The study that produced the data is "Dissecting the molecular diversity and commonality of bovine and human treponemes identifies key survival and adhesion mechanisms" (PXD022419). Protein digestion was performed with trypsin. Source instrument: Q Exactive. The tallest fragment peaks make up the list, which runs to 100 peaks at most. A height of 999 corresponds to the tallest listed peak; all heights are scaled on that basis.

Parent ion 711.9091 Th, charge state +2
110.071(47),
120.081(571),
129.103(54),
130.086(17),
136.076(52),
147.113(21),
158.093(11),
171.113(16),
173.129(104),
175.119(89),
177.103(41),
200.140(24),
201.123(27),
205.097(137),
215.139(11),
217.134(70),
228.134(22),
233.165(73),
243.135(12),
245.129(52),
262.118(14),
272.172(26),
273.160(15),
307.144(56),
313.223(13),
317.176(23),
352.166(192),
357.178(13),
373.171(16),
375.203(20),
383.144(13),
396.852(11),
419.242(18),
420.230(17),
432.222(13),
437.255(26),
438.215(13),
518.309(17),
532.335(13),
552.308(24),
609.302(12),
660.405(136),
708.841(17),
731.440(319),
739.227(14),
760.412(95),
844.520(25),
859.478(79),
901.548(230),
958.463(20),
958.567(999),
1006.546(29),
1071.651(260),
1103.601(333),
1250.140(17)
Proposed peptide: FGFIGGIAGTIITR
Reliability: 0.99
Other candidates: nothing close
Modified residues: none | Formula: C67H107N17O17 | Monoisotopic mass: 1421.8031 Da | Error: +0.4 ppm | Backbone bonds with an ion: 8 of 13 | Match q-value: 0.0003 | Neutral mass: 1421.804 Da | Order not shown by the fragments: F1-G2, G9-T13
What each peak is: 175.12: y1, 660.41: y6, 731.44: y7, 844.52: y8, 901.55: y9, 958.57: y10, 1071.65: y11, 205.10: b2, 352.17: b3, 158.09: y1-NH3, 177.10: a2, 171.11: internal IG, 215.14: internal TI, 228.13: internal IGG, 375.20: internal GFIG, 120.08: Imm-F